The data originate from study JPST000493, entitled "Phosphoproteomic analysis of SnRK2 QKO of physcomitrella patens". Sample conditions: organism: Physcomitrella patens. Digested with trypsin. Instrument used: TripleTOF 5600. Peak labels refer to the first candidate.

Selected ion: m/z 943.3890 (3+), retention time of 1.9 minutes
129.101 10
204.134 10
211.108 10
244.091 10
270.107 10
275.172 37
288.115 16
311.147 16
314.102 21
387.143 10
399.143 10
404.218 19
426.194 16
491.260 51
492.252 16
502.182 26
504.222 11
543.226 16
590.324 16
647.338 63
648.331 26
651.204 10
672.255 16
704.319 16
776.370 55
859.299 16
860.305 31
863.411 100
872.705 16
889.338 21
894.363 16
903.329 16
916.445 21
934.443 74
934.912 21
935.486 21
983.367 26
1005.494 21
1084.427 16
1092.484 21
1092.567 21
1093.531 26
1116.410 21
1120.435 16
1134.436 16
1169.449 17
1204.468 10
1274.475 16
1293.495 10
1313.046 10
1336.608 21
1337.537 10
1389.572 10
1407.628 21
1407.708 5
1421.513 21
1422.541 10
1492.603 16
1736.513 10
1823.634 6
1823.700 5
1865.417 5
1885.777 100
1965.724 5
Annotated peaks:
204.13 y2
244.09 b3
275.17 y3
404.22 y4
502.18 b5
590.32 y6
647.34 y7
704.32 y15++
776.37 y8
859.30 b8
863.41 y9
916.45 y10-H2O
934.44 y10
1005.49 y11
1116.41 b11-H2O
1134.44 b11
1274.48 b13-H2O
1336.61 y14
1407.63 y15
1421.51 b14
1823.70 b18
1965.72 b20
Candidate: DGAEEQDNSTSSAEADESAASEGVSEAGK 99%
Calculated mass: 2827.1388 Da
Explained intensity: 45%
Bond coverage: 15 of 28
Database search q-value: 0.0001
Observed mass: 2827.145 Da